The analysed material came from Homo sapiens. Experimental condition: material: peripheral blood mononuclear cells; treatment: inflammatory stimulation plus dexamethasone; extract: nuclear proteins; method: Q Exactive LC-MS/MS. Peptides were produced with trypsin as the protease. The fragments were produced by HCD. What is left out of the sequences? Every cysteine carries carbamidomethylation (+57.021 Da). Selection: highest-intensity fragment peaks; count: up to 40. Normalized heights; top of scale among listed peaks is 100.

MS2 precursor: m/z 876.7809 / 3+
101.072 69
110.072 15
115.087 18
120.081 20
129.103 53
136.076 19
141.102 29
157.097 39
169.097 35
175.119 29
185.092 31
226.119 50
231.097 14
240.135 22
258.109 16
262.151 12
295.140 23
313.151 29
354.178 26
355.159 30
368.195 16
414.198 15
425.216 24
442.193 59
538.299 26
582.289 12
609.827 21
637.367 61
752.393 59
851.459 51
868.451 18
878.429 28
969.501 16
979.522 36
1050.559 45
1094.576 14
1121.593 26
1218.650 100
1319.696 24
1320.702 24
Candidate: SPQEPQQGKTEVTPAAQVDVLYSR
Confidence: 99%
Mods: none; Chemical formula: C113H182N32O40; Mass error: +0.7 ppm; Matched intensity: 86%; Taxon: Homo sapiens
What each peak is: 175.119 y1 +R, 262.151 y2 +S, 425.216 y3 +Y, 538.299 y4 +L, 637.367 y5 +V, 752.393 y6 +D, 851.459 y7 +V, 979.522 y8 +Q, 1050.559 y9 +A, 1121.593 y10 +A, 1218.650 y11 +P, 609.827 y11^2, 1319.696 y12 +T, 185.092 b2 +SP, 313.151 b3 +Q, 442.193 b4 +E, 295.140 b3-H2O, 157.097 a2, 414.198 a4, 141.102 PA-CO internal, 169.097 PA internal, 226.119 PQ internal, 231.097 TE internal, 240.135 PAA internal, 258.109 QE internal, 354.178 PQQ internal, 355.159 PQE internal, 368.195 PAAQ internal, 582.289 PAAQVD internal, 101.072 immonium Q, 136.076 immonium Y, 1320.702 y12 M+1